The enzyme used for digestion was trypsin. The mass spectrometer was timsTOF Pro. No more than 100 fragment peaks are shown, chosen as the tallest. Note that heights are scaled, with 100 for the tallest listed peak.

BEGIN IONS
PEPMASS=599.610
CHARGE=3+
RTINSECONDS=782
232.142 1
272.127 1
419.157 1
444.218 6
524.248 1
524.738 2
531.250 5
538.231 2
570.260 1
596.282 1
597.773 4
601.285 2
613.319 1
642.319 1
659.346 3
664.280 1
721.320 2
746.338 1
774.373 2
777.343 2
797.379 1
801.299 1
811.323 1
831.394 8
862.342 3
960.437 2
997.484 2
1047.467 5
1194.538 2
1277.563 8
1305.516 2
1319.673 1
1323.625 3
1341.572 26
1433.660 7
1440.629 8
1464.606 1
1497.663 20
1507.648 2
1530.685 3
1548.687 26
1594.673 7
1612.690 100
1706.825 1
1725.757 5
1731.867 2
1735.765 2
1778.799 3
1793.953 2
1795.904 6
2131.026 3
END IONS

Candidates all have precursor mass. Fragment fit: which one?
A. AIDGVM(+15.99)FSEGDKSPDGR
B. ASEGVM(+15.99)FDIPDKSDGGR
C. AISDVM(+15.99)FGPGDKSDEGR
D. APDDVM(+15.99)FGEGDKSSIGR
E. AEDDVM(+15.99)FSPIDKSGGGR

The answer is A, AIDGVM(+15.99)FSEGDKSPDGR. In terms of matched b and y ions, the counts are 14 for A, 3 for B, 4 for C, 2 for D and 2 for E.

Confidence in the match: 99%
Peaks accounted for: 232.142: y2; 419.157: internal-DGVM(+15.99); 444.218: y4; 531.250: y5; 538.231: y15^3; 597.773: y11^2; 642.319: y6-17; 659.346: y6; 774.373: y7; 831.394: y8; 960.437: y9; 1047.467: y10; 1194.538: y11; 1341.572: y12; 1433.660: y14-64; 1440.629: y13; 1497.663: y14; 1548.687: y15-64; 1594.673: y15-18; 1612.690: y15